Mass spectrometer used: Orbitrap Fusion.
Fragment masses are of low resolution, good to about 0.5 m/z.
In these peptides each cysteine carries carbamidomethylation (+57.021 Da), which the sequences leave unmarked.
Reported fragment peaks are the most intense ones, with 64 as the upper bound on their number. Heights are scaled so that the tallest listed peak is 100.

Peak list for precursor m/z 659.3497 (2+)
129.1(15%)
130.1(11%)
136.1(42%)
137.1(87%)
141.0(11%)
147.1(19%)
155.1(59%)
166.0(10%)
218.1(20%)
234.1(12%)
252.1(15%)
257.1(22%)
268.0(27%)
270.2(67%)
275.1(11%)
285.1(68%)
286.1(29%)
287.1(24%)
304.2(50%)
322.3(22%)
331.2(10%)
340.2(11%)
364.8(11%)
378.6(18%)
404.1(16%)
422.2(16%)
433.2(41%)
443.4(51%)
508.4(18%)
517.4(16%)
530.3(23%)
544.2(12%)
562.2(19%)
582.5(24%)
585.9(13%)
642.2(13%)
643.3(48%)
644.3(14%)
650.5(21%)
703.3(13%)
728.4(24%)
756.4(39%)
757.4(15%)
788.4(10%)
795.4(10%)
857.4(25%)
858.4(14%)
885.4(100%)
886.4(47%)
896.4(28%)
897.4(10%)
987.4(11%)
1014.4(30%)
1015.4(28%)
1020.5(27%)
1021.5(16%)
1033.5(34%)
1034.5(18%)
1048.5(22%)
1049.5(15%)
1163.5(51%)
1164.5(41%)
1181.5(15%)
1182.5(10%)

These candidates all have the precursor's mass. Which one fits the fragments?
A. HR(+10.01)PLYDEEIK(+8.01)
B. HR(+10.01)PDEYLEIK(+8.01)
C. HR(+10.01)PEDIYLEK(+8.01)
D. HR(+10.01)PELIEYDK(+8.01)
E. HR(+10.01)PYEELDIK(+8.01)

D; HR(+10.01)PELIEYDK(+8.01).

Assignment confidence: almost certain
Identified fragments: 136.1 (immonium Y), 137.1 (y1-H2O), 155.1 (y1), 252.1 (y2-H2O), 270.2 (y2), 304.2 (b2), 322.3 (b5++), 433.2 (y3), 443.4 (b7++), 530.3 (b4), 544.2 (y4-H2O), 562.2 (y4), 643.3 (b5), 644.3 (b5 M+1), 650.5 (prec-H2O++), 728.4 (a6), 756.4 (b6), 757.4 (b6 M+1), 788.4 (y6), 857.4 (a7), 885.4 (b7), 886.4 (b7 M+1), 1014.4 (y8), 1020.5 (a8), 1048.5 (b8), 1049.5 (b8 M+1), 1163.5 (b9), 1164.5 (b9 M+1)